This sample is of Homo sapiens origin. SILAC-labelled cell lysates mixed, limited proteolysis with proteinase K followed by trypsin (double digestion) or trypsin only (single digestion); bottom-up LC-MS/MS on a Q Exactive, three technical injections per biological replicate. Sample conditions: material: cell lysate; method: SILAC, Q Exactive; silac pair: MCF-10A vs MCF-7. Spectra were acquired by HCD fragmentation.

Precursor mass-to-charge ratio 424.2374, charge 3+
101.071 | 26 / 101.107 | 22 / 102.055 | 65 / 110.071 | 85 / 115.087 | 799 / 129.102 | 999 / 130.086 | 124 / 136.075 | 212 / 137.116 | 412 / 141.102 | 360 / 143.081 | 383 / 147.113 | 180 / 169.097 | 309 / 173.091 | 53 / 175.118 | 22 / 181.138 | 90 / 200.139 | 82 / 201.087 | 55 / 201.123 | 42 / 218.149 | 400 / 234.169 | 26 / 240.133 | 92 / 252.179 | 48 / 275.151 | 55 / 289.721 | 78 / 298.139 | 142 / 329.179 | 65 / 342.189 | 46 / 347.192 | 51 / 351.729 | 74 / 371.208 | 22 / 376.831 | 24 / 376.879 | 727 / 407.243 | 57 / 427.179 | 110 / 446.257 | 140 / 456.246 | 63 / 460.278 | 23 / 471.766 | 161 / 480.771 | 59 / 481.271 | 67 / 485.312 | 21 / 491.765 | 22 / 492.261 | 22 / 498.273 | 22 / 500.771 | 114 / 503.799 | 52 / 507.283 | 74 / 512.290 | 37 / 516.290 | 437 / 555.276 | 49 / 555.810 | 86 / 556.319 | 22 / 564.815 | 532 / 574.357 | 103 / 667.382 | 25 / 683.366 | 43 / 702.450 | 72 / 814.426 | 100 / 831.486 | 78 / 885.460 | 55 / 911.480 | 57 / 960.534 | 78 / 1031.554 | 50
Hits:
1. AAPAEEKKVEAK, probability 99%
Elemental formula: C55H95N15O19
Monoisotopic mass: 1269.6929 Da
Mass error: -2.0 ppm
Share of listed intensity explained: 79%
Organism: Homo sapiens
Measured neutral mass: 1269.690 Da
Stretches of unproven order: none
Peak labels: 101.107 [immonium K], 102.055 [immonium E], 115.087 [a2], 129.102 [y1-H2O], 130.086 [y1-NH3], 141.102 [internal AP-CO], 143.081 [b2], 147.113 [y1], 169.097 [internal AP], 173.091 [internal AE-CO], 200.139 [y2-H2O], 201.087 [internal AE], 201.123 [y2-NH3], 218.149 [y2], 240.133 [b3], 298.139 [internal PAE], 329.179 [y3-H2O], 347.192 [y3], 351.729 [y6^2], 376.879 [y10^3], 407.243 [y7-H2O^2], 427.179 [internal PAEE], 446.257 [y4], 471.766 [y8-H2O^2], 480.771 [y8^2], 481.271 [y8^2 isotope], 507.283 [y9-H2O^2], 516.290 [y9^2], 555.276 [internal PAEEK], 555.810 [y10-H2O^2], 564.815 [y10^2], 574.357 [y5], 702.450 [y6], 831.486 [y7], 960.534 [y8]